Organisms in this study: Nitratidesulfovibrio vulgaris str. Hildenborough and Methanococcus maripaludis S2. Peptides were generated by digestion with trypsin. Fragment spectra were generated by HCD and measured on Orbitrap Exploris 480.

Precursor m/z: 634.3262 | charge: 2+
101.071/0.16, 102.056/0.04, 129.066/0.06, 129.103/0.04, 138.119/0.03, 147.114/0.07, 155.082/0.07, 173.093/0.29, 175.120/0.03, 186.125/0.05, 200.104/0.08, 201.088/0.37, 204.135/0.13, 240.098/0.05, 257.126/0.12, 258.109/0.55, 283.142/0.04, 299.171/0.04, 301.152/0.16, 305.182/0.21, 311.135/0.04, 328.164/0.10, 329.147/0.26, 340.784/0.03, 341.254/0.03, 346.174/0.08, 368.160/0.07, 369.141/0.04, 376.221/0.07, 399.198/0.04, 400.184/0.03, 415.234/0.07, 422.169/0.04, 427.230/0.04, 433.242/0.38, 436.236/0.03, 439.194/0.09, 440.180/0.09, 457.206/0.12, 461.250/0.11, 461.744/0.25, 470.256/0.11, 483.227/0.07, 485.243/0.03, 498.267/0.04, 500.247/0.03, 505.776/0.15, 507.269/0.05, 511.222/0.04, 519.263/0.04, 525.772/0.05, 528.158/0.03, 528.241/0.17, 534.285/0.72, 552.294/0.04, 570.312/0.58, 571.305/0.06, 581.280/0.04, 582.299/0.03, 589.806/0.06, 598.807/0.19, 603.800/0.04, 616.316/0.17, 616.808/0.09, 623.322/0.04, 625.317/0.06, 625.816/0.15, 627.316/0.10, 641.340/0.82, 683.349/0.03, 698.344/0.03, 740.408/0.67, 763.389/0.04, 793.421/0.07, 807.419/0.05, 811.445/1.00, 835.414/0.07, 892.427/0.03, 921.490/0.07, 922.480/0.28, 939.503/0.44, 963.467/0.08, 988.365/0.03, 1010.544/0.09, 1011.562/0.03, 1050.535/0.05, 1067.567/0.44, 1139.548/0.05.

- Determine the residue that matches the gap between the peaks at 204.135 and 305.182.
  For a gap of 101.047, the match is threonine (T), with residue mass 101.048.

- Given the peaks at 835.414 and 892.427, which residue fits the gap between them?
  The separation is 57.013, consistent with glycine (G) at residue mass 57.021.

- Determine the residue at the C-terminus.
  Lysine (K)

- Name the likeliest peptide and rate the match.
  AEGAQAVAHGATGK (99%)

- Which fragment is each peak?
  147.114 y1+ | 204.135 y2+ | 305.182 y3+ | 376.221 y4+ | 433.242 y5+ | 641.340 y7+ | 740.408 y8+ | 811.445 y9+ | 939.503 y10+ | 470.256 y10++ | 1010.544 y11+ | 505.776 y11++ | 1067.567 y12+ | 534.285 y12++ | 598.807 y13++ | 201.088 b2+ | 258.109 b3+ | 329.147 b4+ | 457.206 b5+ | 528.241 b6+ | 627.316 b7+ | 698.344 b8+ | 835.414 b9+ | 892.427 b10+ | 963.467 b11+ | 129.103 y1-H2O+ | 186.125 y2-H2O+ | 415.234 y5-H2O+ | 552.294 y6-H2O+ | 623.322 y7-H2O+ | 921.490 y10-H2O+ | 922.480 y10-NH3+ | 461.250 y10-H2O++ | 461.744 y10-NH3++ | 1050.535 y12-NH3+ | 525.772 y12-NH3++ | 589.806 y13-H2O++ | 240.098 b3-H2O+ | 311.135 b4-H2O+ | 439.194 b5-H2O+ | 440.180 b5-NH3+ | 511.222 b6-NH3+ | 173.093 a2+ | 301.152 a4+ | 500.247 a6+ | 807.419 a9+ | 625.317 p-H2O++ | 625.816 p-NH3++ | 129.066 int. GA | 200.104 int. AQ | 257.126 int. GAQ | 299.171 int. QAV | 328.164 int. GAQA | 101.071 Imm-Q | 102.056 Imm-E

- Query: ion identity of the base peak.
  Ion: y9+. m/z: 811.445. Corresponds to the last 9 residues (AVAHGATGK), charge 1+.

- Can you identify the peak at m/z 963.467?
  The peak at m/z 963.467 is the ion b11+, which here means the first 11 residues (AEGAQAVAHGA), charge 1+.